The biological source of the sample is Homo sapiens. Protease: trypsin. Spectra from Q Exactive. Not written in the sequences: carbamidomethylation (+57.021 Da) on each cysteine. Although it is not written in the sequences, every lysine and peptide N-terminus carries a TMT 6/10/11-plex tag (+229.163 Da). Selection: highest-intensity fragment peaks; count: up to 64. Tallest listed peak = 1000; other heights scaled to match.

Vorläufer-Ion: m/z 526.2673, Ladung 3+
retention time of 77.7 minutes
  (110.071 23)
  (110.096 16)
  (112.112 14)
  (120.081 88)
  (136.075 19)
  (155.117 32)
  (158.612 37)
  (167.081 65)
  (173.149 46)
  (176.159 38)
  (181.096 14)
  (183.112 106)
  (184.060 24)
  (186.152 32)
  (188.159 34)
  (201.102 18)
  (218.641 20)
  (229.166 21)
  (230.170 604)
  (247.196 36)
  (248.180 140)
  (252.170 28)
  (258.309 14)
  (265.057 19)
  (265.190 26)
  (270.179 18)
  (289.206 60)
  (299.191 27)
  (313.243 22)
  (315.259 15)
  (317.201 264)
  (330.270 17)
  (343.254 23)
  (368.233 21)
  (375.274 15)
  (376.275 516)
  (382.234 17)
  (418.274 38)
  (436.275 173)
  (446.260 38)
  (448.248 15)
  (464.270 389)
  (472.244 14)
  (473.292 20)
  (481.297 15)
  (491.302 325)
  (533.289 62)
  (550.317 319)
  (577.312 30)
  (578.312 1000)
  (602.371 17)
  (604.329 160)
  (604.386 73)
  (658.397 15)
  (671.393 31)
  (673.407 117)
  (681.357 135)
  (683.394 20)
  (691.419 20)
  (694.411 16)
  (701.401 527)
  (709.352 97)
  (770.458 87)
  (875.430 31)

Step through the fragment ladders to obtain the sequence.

The 3+ precursor at m/z 526.2673 corresponds to a neutral mass of 1575.780 Da.

The y series is read from the C-terminus and starts from water plus a proton (19.018):
y1 376.275: +357.257 = K(+229.16)
y2 491.302: +115.027 = D
y3 604.386: +113.084 = L/I
Taking the last y ion from MH+ leaves 972.40 = an unread stretch

From the N-terminus, the b series, with one proton (1.007) as its origin:
b1 317.201: +316.194 = S with the terminal +229.16
b2 464.270: +147.069 = F
b3 578.312: +114.042 = N
b4 709.352: +131.040 = M

Between the cleavages of b 709.352 and y 604.386, by the precursor mass: 264.06 = an unread stretch

What the steps support is SFNM(264.06 Da)LDK; they leave the rest open. I and L are not distinguished.

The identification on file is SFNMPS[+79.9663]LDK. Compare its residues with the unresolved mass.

264.06 Da is PS[+79.9663], whose residues add up to 264.051.
Its calculated mass is 1575.777 Da, and the precursor gives 1575.780.

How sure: 0.99
Ion assignments:
* 120.081 = immonium F
* 230.170 = intact tag
* 265.057 = int. PS[+79.9663]
* 289.206 = a1
* 317.201 = b1
* 376.275 = y1
* 436.275 = a2
* 446.260 = b2-H2O
* 464.270 = b2
* 473.292 = y2-H2O
* 491.302 = y2
* 550.317 = a3
* 578.312 = b3
* 604.386 = y3
* 673.407 = y4-H3PO4
* 681.357 = a4
* 709.352 = b4
* 770.458 = y5-H3PO4
* 875.430 = b6-H3PO4